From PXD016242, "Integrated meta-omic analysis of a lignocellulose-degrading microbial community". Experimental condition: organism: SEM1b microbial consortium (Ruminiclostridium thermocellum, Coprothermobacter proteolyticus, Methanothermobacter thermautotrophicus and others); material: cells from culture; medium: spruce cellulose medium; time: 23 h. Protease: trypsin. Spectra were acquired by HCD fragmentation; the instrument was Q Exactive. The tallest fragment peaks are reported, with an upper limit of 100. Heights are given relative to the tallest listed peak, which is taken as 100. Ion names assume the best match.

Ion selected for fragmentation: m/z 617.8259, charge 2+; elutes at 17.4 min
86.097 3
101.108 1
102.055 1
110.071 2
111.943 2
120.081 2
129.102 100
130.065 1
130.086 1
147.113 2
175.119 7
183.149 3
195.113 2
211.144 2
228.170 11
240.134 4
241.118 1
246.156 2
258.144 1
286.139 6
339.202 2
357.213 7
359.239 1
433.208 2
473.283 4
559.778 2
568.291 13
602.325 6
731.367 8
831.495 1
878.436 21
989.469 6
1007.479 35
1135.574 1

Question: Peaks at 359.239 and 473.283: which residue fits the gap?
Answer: The gap is 114.044, which matches asparagine (N), residue mass 114.043.

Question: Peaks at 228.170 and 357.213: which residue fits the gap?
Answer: The peaks are 129.043 apart, matching glutamate (E) with residue mass 129.043.

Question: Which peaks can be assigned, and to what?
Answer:
* 175.119 = y1
* 246.156 = y2
* 359.239 = y3
* 473.283 = y4
* 602.325 = y5
* 731.367 = y6
* 878.436 = y7
* 1007.479 = y8
* 1135.574 = y9
* 568.291 = y9++
* 228.170 = b2
* 357.213 = b3
* 989.469 = y8-H2O
* 559.778 = y9-NH3++
* 211.144 = b2-NH3
* 339.202 = b3-H2O
* 240.134 = internal KE-H2O
* 258.144 = internal KE
* 86.097 = immonium L/I
* 101.108 = immonium K
* 102.055 = immonium E
* 120.081 = immonium F

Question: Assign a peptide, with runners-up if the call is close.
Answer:
1) VKEFEENLAR, 0.99

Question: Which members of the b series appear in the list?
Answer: b2 and b3.

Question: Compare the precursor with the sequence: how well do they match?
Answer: theoretical_mz=617.8250; error=+1.5 ppm.